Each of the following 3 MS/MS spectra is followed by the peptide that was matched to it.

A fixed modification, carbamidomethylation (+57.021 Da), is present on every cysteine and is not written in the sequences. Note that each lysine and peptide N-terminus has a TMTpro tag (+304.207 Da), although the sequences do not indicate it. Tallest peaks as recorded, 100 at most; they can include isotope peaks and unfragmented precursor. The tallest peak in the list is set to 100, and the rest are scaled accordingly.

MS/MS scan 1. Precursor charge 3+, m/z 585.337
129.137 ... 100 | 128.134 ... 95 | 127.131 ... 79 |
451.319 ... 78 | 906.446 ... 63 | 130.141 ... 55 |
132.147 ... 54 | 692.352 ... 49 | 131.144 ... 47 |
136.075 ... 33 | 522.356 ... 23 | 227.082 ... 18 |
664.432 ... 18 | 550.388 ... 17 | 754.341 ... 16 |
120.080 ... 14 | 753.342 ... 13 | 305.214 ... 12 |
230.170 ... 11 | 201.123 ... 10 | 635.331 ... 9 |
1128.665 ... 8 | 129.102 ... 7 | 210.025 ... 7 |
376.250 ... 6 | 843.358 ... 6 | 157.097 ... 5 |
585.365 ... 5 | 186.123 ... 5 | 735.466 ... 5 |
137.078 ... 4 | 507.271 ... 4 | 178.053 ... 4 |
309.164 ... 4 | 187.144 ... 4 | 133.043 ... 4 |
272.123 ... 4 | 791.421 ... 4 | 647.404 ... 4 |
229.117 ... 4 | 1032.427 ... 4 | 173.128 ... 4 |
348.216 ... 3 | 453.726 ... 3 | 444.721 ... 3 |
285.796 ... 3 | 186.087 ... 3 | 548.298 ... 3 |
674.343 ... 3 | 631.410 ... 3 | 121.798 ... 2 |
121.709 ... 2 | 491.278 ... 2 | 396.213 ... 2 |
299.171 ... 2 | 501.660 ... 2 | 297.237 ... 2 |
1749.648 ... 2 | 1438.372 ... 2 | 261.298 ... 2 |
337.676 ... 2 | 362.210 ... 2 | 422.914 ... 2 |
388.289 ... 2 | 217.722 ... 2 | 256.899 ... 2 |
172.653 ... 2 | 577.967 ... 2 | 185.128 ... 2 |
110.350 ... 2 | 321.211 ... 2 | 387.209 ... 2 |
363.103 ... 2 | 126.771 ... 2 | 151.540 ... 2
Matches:
* ADGSGVDLANVK (firm, 99%)
Chemical formula: C63[13C]14H130N16[15N]4O25
Theoretical neutral mass: 1752.9867 Da
Bonds covered: 11 of 11
Observed mass: 1752.989 Da
Order not fixed by the main ion series: none
Annotated peaks: 127.131 = tag reporter; 128.134 = tag reporter; 129.102 = internal GV-CO; 129.137 = tag reporter; 130.141 = tag reporter; 131.144 = tag reporter; 132.147 = tag reporter; 157.097 = internal GV; 185.128 = internal LA; 186.087 = internal AN; 201.123 = internal DL-CO; 229.117 = internal DL; 272.123 = internal GVD; 299.171 = internal LAN; 305.214 = intact tag; 376.250 = b1; 451.319 = y1; 491.278 = b2; 548.298 = b3; 550.388 = y2; 635.331 = b4; 647.404 = y3-NH3; 664.432 = y3; 674.343 = b5-H2O; 692.352 = b5; 735.466 = y4; 791.421 = b6; 906.446 = b7

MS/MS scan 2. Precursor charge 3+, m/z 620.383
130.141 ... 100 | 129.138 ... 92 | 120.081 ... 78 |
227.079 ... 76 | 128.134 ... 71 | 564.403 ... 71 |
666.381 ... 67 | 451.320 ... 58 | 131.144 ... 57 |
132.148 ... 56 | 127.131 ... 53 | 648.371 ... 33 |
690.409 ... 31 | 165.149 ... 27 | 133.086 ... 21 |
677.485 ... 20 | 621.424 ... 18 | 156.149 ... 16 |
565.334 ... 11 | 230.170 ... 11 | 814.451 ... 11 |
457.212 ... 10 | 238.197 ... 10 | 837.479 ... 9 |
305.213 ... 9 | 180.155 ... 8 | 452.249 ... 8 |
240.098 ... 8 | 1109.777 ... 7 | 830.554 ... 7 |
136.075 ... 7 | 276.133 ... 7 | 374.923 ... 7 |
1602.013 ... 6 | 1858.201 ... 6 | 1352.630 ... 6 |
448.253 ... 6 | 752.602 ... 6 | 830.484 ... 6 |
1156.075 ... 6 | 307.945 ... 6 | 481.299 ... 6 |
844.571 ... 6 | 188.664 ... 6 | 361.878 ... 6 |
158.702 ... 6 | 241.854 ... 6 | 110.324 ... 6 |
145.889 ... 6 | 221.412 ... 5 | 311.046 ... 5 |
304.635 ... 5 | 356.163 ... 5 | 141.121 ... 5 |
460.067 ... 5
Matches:
* M[+15.9949]LTFQQLILK (firm, 99%)
Chemical formula: C74[13C]14H149N15[15N]4O21S
Theoretical neutral mass: 1858.1247 Da
Bonds covered: 6 of 9
Observed mass: 1858.127 Da
Order not fixed by the main ion series: F4-L7
Annotated peaks: 120.081 = imm. F; 127.131 = tag reporter; 128.134 = tag reporter; 129.138 = tag reporter; 130.141 = tag reporter; 131.144 = tag reporter; 132.148 = tag reporter; 276.133 = internal FQ; 305.213 = intact tag; 451.320 = y1; 452.249 = b1; 564.403 = y2; 565.334 = b2; 648.371 = b3-H2O; 666.381 = b3; 677.485 = y3

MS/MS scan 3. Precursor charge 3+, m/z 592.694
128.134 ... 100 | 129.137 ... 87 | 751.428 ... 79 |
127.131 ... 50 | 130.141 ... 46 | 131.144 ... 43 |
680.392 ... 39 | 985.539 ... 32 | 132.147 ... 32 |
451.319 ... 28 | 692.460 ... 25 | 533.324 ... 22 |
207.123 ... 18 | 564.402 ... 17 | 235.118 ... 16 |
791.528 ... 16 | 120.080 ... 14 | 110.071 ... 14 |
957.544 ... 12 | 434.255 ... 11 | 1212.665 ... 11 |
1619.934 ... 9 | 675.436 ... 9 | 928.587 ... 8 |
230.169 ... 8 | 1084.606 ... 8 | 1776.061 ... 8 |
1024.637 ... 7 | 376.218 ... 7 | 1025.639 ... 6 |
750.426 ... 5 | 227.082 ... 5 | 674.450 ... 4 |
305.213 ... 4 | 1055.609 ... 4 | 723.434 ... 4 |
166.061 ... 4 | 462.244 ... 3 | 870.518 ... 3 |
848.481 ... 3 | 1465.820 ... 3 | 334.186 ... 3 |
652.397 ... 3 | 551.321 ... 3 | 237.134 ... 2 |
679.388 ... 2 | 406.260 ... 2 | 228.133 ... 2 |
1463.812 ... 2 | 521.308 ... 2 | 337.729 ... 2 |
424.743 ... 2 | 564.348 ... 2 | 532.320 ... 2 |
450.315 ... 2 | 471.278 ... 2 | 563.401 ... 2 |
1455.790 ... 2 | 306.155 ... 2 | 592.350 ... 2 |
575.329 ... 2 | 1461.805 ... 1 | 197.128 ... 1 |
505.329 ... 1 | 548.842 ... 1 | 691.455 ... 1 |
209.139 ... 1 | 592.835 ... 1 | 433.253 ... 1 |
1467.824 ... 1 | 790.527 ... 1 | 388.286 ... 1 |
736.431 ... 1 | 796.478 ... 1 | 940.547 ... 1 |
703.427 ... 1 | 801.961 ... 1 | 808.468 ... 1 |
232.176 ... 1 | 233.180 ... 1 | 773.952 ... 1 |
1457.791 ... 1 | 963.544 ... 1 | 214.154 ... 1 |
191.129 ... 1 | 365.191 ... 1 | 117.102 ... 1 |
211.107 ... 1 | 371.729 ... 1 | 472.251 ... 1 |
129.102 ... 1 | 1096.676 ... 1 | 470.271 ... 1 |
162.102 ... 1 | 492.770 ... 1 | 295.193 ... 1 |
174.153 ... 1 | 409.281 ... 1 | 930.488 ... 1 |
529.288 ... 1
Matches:
* EVFAPHVQIK (firm, 99%)
Chemical formula: C71[13C]14H136N16[15N]4O20
Theoretical neutral mass: 1775.0591 Da
Bonds covered: 9 of 9
Observed mass: 1775.060 Da
Order not fixed by the main ion series: none
Annotated peaks: 110.071 = imm. H; 120.080 = imm. F; 127.131 = tag reporter; 128.134 = tag reporter; 129.137 = tag reporter; 130.141 = tag reporter; 131.144 = tag reporter; 132.147 = tag reporter; 207.123 = internal PH-CO; 209.139 = internal HV-CO; 228.133 = internal VQ; 235.118 = internal PH; 237.134 = internal HV; 305.213 = intact tag; 306.155 = internal APH; 334.186 = internal PHV; 365.191 = internal HVQ; 406.260 = a1; 434.255 = b1; 451.319 = y1; 462.244 = internal PHVQ; 505.329 = a2; 533.324 = b2; 548.842 = y7++; 564.402 = y2; 575.329 = internal PHVQI; 652.397 = a3; 674.450 = y3-H2O; 675.436 = y3-NH3; 680.392 = b3; 692.460 = y3; 723.434 = a4; 751.428 = b4; 791.528 = y4; 848.481 = b5; 928.587 = y5; 957.544 = a6; 985.539 = b6; 1084.606 = b7; 1096.676 = y7; 1212.665 = b8; 1776.061 = precursor

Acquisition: Protein digestion was performed with trypsin. Analysis was carried out on Orbitrap Exploris 480. Fragments with a clear isotope pattern were recalculated as singly charged ions.